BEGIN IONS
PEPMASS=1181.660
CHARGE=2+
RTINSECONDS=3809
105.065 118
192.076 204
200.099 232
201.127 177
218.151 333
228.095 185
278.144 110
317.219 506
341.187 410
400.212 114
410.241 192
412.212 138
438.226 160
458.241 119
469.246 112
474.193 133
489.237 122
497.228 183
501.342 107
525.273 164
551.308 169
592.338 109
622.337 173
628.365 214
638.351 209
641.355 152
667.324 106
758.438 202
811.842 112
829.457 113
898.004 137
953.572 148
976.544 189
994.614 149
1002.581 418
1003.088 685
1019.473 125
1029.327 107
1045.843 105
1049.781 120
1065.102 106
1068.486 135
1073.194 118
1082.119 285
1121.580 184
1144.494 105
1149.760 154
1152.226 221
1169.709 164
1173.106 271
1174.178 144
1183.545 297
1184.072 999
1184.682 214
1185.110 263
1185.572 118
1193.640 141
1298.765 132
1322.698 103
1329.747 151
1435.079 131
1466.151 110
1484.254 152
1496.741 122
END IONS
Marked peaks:
218.151: y(2) +AK
317.219: y(3) +V
501.342: y(5) +LA
758.438: y(7) +QE
1169.709: y(11)
1002.581: y(19)²⁺
201.127: b(2) +SI
1193.640: b(12)
953.572: y(9)-NH3
341.187: b(4)-H2O
438.226: b(5)-H2O
638.351: b(7)-H2O
976.544: b(10)-H2O
410.241: internal-PLQA
1003.088: y(19)²⁺ 13C
Peptide call: SISAPLSPLQAQQAIVQELAVAK
Certainty: 90%
PTMs: none | Share of listed intensity explained: 33% | Backbone bonds with an ion: 7 of 22 | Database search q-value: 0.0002 | Protein: Oxygen-independent Coproporphyrinogen III oxidase family protein (PP_3781, Q88GE3) | Position in protein: 50-72 | Neutral mass: 2361.305 Da | Stretches of unproven order: S1-I2, S3-A4, P5-Q12, Q13-V16, Q17-E18, L19-A20, A22-K23

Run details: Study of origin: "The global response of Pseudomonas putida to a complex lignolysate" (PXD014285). Biological source: Pseudomonas putida KT2440. The sample: strain: KT2440; material: cell pellet; time: 10 hours. Enzymatic digestion was performed using trypsin. Measurements were performed with 6550 iFunnel Q-TOF LC/MS as the instrument.